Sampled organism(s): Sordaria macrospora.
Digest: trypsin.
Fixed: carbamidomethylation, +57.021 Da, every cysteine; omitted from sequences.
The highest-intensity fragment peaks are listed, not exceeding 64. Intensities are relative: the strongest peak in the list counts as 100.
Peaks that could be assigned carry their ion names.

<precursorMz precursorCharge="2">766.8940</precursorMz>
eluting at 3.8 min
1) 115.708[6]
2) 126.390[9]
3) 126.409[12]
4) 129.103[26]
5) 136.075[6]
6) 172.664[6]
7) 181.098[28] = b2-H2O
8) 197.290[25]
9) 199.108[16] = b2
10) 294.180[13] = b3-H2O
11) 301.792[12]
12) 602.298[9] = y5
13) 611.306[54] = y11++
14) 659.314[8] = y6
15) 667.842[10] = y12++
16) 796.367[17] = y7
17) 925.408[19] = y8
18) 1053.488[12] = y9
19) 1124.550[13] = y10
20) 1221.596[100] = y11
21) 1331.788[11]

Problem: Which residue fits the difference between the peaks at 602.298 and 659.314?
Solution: gap=57.016; residue=glycine (G); residue mass=57.021

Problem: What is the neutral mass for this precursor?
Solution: Result 1531.773 Da; calc: (m/z − 1.00728) × 2.

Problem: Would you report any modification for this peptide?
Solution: No modification to report.

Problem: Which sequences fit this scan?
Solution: PTLPAKEHGNEPSR 99%

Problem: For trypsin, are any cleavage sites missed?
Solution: 1, after K6.

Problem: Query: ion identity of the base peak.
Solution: mz=1221.596; ion=y11; description=the last 11 residues (PAKEHGNEPSR), charge 1+